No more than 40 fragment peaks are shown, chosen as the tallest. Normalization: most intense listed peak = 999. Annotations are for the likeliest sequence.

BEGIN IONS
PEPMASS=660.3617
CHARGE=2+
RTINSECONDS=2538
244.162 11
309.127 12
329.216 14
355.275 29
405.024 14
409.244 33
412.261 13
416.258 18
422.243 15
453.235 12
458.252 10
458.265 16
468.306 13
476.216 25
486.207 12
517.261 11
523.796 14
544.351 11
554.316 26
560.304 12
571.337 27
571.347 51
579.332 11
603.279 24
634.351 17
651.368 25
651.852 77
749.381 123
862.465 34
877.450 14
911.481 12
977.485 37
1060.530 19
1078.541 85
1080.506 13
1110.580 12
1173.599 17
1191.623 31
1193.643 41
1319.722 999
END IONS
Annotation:
409.244: y3 +YVK
749.381: y7
862.465: y8 +I
977.485: y9 +D
1078.541: y10 +T
1191.623: y11 +L
458.265: b4
571.347: b5 +I
911.481: b9
1173.599: b11 +YV
1060.530: y10-H2O
554.316: b5-NH3
651.852: prec-NH3++
1319.722: prec
603.279: int. PAGDYV
Leading candidate: KLTDIPAGDYVK - near certain, 99%
Modifications: none; Chemical formula: C60H98N14O19; Theoretical neutral mass: 1318.7133 Da; Mass error: -3.3 ppm; Matched intensity: 80%; Backbone bonds with an ion: 7 of 11; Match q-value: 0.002; Taxon: Flavobacterium johnsoniae; Observed mass: 1318.709 Da; Cleavage: one end was not made by the enzyme; Order not fixed by the main ion series: P6-D9, Y10-V11

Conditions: Sample from Flavobacterium johnsoniae. Recorded for this sample: medium: CYE medium. Peptides were produced with trypsin as the protease. Tandem mass spectra were obtained on timsTOF Pro.